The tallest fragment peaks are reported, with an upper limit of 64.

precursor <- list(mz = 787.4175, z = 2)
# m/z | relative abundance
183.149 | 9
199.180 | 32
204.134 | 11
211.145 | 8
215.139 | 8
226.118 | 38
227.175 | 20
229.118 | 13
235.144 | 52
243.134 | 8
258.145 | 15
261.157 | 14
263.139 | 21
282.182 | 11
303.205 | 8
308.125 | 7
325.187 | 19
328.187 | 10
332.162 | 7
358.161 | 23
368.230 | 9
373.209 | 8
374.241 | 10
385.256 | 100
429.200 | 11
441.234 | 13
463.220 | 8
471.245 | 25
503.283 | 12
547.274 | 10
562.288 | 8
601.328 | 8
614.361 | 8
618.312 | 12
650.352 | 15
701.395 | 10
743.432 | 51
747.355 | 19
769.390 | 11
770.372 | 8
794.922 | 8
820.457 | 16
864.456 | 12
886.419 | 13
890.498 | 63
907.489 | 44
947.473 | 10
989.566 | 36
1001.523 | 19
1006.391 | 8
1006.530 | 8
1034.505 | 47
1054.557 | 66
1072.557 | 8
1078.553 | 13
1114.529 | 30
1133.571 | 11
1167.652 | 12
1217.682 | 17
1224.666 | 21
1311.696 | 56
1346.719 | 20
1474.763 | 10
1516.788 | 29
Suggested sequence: VYSGLFSGLFELNK (confident, 99%)
Modified residues: none
Calculated mass: 1572.8188 Da
Precursor mass error: +1.0 ppm
Intensity explained: 30%
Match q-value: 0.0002
Protein match: Protein MON2 (MON2, P48563)
Location: 476-489
Species: Saccharomyces cerevisiae
Observed mass: 1572.820 Da
Interpreted peaks:
261.157 y2
374.241 y3
503.283 y4
650.352 y5
820.457 y7
907.489 y8
1054.557 y9
1167.652 y10
1224.666 y11
1311.696 y12
1474.763 y13
263.139 b2
332.162 b3-H2O
235.144 a2
258.145 internal SGL
308.125 internal YSG

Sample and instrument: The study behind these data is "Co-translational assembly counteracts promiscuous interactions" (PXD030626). organism=Saccharomyces cerevisiae. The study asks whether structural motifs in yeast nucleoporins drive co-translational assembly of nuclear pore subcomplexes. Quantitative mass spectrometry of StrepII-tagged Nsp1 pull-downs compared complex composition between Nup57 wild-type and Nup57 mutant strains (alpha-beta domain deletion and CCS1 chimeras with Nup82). Conditions of this sample: material: affinity pull-down eluate. The proteins had been digested by trypsin. What were the spectra measured on? Orbitrap Fusion Lumos. Where isotope peaks gave a fragment's charge, it was converted to its singly charged m/z.